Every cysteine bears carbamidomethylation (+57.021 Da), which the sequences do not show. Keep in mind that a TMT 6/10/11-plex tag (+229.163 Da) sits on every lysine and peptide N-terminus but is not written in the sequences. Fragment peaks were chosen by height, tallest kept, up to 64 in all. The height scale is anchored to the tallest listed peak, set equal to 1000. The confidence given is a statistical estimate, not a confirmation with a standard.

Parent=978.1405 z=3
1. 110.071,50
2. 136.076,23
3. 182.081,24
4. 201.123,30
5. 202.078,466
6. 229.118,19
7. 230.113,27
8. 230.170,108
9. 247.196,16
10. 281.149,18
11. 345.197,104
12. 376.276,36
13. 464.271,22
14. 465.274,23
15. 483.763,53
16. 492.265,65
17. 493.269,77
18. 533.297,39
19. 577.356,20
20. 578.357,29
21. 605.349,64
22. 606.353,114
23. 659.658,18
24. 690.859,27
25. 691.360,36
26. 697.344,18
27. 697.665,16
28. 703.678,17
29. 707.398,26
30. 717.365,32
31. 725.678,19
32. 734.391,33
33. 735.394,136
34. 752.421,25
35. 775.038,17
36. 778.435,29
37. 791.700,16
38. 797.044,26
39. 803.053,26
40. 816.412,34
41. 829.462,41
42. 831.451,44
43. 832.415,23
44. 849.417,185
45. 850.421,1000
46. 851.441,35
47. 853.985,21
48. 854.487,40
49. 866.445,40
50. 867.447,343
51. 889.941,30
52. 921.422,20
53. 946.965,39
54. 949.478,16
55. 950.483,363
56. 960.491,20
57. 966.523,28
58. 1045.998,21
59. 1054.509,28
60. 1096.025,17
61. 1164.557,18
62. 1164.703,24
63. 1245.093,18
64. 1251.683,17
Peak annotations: 230.170: tag ion; 483.763: b(6)^2; 110.071: Imm-H; 829.462: b(5); 946.965: b(13)^2; 533.297: b(7)^2; 691.360: b(9)^2 M+1; 816.412: b(11)^2; 889.941: b(12)^2; 1054.509: b(15)^2; 966.523: b(6); 690.859: b(9)^2; 182.081: y(1); 136.076: Imm-Y; 1045.998: b(15)-NH3^2; 921.422: y(8)-H2O; 281.149: y(2); 1096.025: b(16)-H2O^2; 1251.683: b(8)
Assignment: QQITEHVWEHNFNTNTNTVEVY [0.90]
Modified residues: only the fixed ones; Calculated monoisotopic mass: 2931.3990 Da; Explained intensity: 15%; Bond coverage: 11 of 21; Observed mass: 2931.400 Da

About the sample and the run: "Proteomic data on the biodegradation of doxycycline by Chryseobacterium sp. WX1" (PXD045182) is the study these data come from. Organism(s): Chryseobacterium sp. P567. Proteolysis was carried out with trypsin. Setup: Orbitrap Exploris 480, HCD.